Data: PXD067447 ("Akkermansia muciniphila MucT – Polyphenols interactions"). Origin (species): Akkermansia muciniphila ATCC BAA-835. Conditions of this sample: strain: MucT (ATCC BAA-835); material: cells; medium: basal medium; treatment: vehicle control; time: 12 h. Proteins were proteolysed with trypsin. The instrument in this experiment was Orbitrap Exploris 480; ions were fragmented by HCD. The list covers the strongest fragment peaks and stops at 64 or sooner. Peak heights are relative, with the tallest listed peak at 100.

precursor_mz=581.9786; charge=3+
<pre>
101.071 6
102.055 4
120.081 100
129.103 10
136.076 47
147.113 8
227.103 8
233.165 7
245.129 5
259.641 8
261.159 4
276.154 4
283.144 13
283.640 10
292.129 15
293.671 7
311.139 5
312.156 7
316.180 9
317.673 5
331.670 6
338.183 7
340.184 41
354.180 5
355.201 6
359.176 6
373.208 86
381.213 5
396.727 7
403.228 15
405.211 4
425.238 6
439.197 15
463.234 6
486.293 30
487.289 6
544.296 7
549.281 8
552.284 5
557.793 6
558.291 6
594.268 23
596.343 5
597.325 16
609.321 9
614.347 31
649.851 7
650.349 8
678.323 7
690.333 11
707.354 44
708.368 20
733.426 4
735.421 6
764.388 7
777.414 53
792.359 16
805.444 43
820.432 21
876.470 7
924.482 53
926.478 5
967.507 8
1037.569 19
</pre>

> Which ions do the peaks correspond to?
101.07: imm(Q), 102.06: imm(E), 120.08: imm(F), 129.10: y1-H2O, 136.08: imm(Y), 147.11: y1, 227.10: int(PE), 233.17: int(LF-CO), 245.13: int(ML), 261.16: int(LF), 276.15: y2, 283.14: int(FY-CO), 292.13: int(YQ), 311.14: int(FY), 340.18: int(LPE), 354.18: b6^2, 355.20: y3-H2O, 359.18: int(NML), 373.21: y3, 405.21: int(YQL), 439.20: int(FYQ), 463.23: b4, 486.29: y4, 552.28: int(LFYQ), 594.27: b5, 596.34: y5-H2O, 597.33: y5-NH3, 614.35: y5, 690.33: b6-NH3, 707.35: b6, 777.41: y6, 820.43: b7, 924.48: y7, 967.51: b8, 1037.57: y8

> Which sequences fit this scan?
YGKNMLLFYQLPEK [very high]
Probable co-eluting peptide: IHSPNENFPVDLFSK, 3+, precursor 581.96. Ions: 338.18: b3, 381.21: y3, 549.28: b5, 609.32: y5, 678.32: b6, 792.36: b7, 805.44: y7